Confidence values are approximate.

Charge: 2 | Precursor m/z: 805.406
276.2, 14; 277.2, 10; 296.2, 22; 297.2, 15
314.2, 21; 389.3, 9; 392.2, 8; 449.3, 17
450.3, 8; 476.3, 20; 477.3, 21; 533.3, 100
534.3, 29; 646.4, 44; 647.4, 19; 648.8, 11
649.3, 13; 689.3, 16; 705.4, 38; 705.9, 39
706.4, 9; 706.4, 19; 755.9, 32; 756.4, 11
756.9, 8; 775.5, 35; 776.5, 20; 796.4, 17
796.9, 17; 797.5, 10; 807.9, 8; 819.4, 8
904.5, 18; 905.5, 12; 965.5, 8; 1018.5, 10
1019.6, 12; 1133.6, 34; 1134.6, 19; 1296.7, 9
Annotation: 276.2 y2 | 389.3 y3 | 476.3 y4 | 533.3 y5 | 646.4 y6 | 775.5 y7 | 904.5 y8 | 1018.5 y9 | 1133.6 y10 | 1296.7 y11 | 648.8 y11^2+ | 705.4 y12^2+ | 755.9 y13^2+ | 314.2 b3 | 477.3 b4 | 706.4 b6 | 1134.6 b10 | 296.2 b3-H2O | 689.3 b6-NH3 | 449.3 a4 | 796.4 p-H2O^2+ | 534.3 y5 isotope | 647.4 y6 isotope | 776.5 y7 isotope | 905.5 y8 isotope
Candidate sequences:
#1 VTLYDNEEIGSLTR 0.99
Calculated monoisotopic mass: 1608.7995 Da
Share of listed intensity explained: 77%
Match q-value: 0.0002
Protein match: Vacuolar aminopeptidase 1 (APE1, P14904)
Position in protein: 333-346
Measured neutral mass: 1608.797 Da

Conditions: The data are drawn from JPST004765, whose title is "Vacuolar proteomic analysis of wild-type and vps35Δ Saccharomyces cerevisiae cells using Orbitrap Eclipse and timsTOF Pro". Species of origin: Saccharomyces cerevisiae. Label-free proteomics of vacuoles isolated from wild-type and vps35Δ (retromer-deficient) Saccharomyces cerevisiae BY4741 cells harvested at stationary phase. The aim is to identify retromer cargoes that accumulate on vacuoles when retromer fails and that promote vacuolar membrane curvature linked to lipid droplet degradation. The sample: strain: BY4741; material: isolated vacuoles; genotype: wild type; time: stationary phase. The proteins underwent trypsin digestion. Low-resolution MS/MS; allow 0.5 m/z on fragment masses.